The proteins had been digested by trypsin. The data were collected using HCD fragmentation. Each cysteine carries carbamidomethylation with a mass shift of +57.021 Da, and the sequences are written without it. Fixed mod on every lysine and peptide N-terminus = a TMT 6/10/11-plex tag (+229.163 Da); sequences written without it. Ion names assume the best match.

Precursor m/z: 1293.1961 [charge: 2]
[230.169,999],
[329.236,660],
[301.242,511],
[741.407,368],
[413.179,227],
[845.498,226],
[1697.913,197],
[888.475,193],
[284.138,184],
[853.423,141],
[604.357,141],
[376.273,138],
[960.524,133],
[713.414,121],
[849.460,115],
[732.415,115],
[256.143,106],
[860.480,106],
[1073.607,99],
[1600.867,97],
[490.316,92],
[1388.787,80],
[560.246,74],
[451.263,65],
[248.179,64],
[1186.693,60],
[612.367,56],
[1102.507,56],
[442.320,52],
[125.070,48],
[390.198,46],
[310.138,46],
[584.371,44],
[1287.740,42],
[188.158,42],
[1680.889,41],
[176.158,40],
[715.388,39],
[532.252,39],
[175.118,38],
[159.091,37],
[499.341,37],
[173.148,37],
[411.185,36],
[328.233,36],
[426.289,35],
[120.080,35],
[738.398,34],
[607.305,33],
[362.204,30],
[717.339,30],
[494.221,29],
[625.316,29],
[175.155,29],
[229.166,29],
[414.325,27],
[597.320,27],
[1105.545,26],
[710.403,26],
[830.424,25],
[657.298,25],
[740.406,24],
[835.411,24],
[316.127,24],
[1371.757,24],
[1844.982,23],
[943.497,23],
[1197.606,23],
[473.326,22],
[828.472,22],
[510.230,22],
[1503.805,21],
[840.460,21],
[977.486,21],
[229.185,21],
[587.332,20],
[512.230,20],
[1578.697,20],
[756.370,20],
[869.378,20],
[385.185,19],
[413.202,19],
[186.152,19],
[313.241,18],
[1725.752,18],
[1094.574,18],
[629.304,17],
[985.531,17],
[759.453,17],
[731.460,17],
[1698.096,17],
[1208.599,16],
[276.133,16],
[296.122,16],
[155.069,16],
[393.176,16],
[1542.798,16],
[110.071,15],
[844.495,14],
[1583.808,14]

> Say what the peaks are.
376.27 = y1 +K | 490.32 = y2 +N | 604.36 = y3 +N | 732.42 = y4 +Q | 845.50 = y5 +L | 960.52 = y6 +D | 1073.61 = y7 +L | 1186.69 = y8 +L | 1287.74 = y9 +T | 1388.79 = y10 +T | 1503.81 = y11 +D | 1600.87 = y12 +P | 1697.91 = y13 +P | 849.46 = y13^2 | 1844.98 = y14 +F | 329.24 = b1 +V | 426.29 = b2 +P | 612.37 = b3 +W | 741.41 = b4 +E | 888.48 = b5 +F | 985.53 = b6 +P | 1197.61 = b8 +PD | 587.33 = y3-NH3 | 715.39 = y4-NH3 | 828.47 = y5-NH3 | 943.50 = y6-NH3 | 1371.76 = y10-NH3 | 1680.89 = y13-NH3 | 840.46 = y13-H2O^2 | 301.24 = a1 | 584.37 = a3 | 713.41 = a4 | 860.48 = a5 | 256.14 = internal-PW-CO | 284.14 = internal-PW | 310.14 = internal-PPD | 316.13 = internal-WE | 411.19 = internal-PPDT | 413.18 = internal-PWE | 512.23 = internal-PPDTT | 560.25 = internal-PWEF | 625.32 = internal-PPDTTL | 657.30 = internal-PWEFP | 120.08 = immonium F | 159.09 = immonium W | 230.17 = intact tag

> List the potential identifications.
VPWEFPPDTTLLDLQNNK [99%]

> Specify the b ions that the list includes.
b1, b2, b3, b4, b5, b6 and b8.